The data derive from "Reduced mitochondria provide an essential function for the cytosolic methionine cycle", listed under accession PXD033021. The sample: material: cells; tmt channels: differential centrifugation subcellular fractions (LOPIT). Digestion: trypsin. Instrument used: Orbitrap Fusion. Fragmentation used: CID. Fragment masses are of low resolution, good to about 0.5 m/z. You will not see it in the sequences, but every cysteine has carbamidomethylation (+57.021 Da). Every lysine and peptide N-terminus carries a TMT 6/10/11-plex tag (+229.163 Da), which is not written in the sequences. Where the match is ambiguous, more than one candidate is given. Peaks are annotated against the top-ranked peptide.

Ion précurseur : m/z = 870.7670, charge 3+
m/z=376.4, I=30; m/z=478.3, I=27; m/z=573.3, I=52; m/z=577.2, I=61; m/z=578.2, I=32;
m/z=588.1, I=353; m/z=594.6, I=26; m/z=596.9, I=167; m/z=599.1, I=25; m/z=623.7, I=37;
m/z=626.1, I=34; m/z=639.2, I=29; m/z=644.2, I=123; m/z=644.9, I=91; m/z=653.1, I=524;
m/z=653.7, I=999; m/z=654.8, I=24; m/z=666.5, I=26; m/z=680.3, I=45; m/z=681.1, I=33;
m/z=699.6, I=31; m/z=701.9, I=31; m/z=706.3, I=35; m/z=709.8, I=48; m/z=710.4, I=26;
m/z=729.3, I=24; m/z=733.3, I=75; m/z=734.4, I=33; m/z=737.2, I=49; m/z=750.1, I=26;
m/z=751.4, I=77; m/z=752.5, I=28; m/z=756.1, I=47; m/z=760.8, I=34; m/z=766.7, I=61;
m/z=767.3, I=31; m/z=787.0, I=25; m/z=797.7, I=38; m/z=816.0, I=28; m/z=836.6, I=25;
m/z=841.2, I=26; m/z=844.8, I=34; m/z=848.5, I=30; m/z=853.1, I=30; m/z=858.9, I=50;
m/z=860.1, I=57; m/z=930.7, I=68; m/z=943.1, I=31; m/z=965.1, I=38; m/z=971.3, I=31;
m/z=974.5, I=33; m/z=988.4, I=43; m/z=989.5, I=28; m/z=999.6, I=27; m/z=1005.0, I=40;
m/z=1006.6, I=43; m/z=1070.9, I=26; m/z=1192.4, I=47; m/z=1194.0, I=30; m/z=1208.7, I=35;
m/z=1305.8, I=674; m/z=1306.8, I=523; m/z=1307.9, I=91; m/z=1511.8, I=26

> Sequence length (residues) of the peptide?
Peptide length = 22 residues.

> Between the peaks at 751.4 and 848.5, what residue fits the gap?
Gap of 97.1 observed, consistent with residue mass 97.1 for proline (P).

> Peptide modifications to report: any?
No, there is none to report.

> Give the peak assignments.
653.7 y12++ | 1305.8 b10+ | 1306.8 b10+ 13C | 596.9 b9++ | 644.2 y12-H2O++ | 751.4 b5+ | 930.7 y17++ | 1006.6 b8+ | 1208.7 y11+ | 943.1 b16++ | 848.5 b6+ | 639.2 y5+ | 752.5 b5+ 13C | 478.3 b2+

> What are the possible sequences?
TFVSSPGTWLPPGWAASSFDDR
Est. probability: 99%
Other possibilities: n/a

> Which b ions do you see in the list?
b2, b5, b6, b8, b9, b10 and b16.

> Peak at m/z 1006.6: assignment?
The annotation at m/z 1006.6 is b8+, which stands for the first 8 residues (TFVSSPGT), charge 1+.

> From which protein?
Uncharacterized protein (PAPYR_6470, A0ABQ8UKE6), residues 247 to 268.

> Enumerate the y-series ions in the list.
y5, y11, y12 and y17.